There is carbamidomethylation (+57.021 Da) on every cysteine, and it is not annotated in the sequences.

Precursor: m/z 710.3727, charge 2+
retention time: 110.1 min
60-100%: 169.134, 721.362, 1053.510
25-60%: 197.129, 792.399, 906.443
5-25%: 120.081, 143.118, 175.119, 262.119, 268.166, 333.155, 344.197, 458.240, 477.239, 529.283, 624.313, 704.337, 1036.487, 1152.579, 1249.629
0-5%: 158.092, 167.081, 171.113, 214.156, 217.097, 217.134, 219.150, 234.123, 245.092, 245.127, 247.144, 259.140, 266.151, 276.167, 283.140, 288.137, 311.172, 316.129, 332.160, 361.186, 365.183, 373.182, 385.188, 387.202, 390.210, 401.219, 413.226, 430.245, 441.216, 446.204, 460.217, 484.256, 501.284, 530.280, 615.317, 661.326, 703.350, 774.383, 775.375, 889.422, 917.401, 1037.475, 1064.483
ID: GIPVFNAPFSNTR
Confidence: low
Lower-ranked matches: GLPVFNAPFSNTR (low)
The sequence fits with Ile and with Leu.
Observed mass: 1418.731 Da
Peak labels under the best match: 175.12 y1, 276.17 y2, 390.21 y3, 477.24 y4, 624.31 y5, 721.36 y6, 361.19 y6^2+, 792.40 y7, 906.44 y8, 1053.51 y9, 1152.58 y10, 1249.63 y11, 171.11 b2, 268.17 b3, 158.09 y1-NH3, 259.14 y2-NH3, 373.18 y3-NH3, 460.22 y4-NH3, 703.35 y6-H2O, 704.34 y6-NH3, 774.38 y7-H2O, 775.38 y7-NH3, 889.42 y8-NH3, 1036.49 y9-NH3, 143.12 a2, 169.13 internal PV-CO, 197.13 internal PV, 217.13 internal PF-CO, 219.15 internal VF-CO, 234.12 internal FN-CO, 245.13 internal PF, 247.14 internal VF, 262.12 internal FN, 283.14 internal NAP, 332.16 internal PFS, 333.16 internal FNA, 344.20 internal PVF, 446.20 internal PFSN, 458.24 internal PVFN, 120.08 imm(F)

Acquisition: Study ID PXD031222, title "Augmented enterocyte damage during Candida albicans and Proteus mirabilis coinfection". Species listed for the study: Candida albicans and Proteus mirabilis HI4320. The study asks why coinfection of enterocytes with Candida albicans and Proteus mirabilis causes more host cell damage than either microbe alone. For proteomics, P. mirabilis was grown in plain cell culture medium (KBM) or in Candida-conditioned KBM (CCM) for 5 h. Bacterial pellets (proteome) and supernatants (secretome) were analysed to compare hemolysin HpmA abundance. Pellets were bead-beaten in SDS lysis buffer; supernatants were concentrated on C4 SPE. Proteins were reduced, alkylated, acetone-precipitated and digested with trypsin/LysC. Nano-LC on a 50 cm C18 column, positive ESI, Q Exactive HF data-dependent Top15 HCD, label-free. Conditions of this sample: strain: HI4320; medium: KBM cell culture medium; treatment: none (unconditioned medium); time: 5 h. For digestion, trypsin was used. Analysis was carried out on Q Exactive HF.